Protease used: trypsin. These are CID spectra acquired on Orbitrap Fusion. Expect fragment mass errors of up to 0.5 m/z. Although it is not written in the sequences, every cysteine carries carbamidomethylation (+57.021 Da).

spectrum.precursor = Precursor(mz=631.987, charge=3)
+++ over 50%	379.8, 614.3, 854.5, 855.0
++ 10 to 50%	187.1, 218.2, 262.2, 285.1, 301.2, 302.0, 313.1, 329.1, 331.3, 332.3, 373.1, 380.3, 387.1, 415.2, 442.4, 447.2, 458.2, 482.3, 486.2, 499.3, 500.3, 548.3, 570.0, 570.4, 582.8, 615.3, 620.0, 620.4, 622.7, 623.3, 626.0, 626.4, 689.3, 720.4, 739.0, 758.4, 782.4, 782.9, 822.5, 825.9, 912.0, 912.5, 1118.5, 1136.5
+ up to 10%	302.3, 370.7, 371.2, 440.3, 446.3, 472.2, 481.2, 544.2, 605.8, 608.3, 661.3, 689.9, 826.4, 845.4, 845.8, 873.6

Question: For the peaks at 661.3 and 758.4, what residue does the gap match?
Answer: Subtraction gives 97.1, which matches the residue mass of proline (P) (97.1).

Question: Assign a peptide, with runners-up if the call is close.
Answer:
#1 ADGSSVNVYKDPITDKGK [almost certain]

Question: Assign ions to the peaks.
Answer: b2 187.1, b4-H2O 313.1, b4 or y6++ 331.3, y3 332.3, y7++ 379.8, y4 or b9++ 447.2, b6-H2O 499.3, y5 548.3, y10++ 582.8, b12-H2O++ or y17+++ 608.3, prec-H2O+++ 626.0, y6 661.3, y12++ 689.3, y13++ 739.0, y7 758.4, y14++ 782.9, y15++ 825.9, y16-H2O++ 845.4, y16++ 854.5, y8 873.6, y17++ 912.0, b11-H2O 1118.5, b11 1136.5

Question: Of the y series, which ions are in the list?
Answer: y3, y5, y6, y7, y8, y10, y12, y13, y14, y15, y16 and y17.

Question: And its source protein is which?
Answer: Nicotinamide phosphoribosyltransferase (AB1Y20_012636, A0AB34IL64), residues 406 to 423.

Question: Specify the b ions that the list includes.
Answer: b2 and b11.

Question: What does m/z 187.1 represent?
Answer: m/z: 187.1 | Ion: b2 | Description: the first 2 residues (AD), charge 1+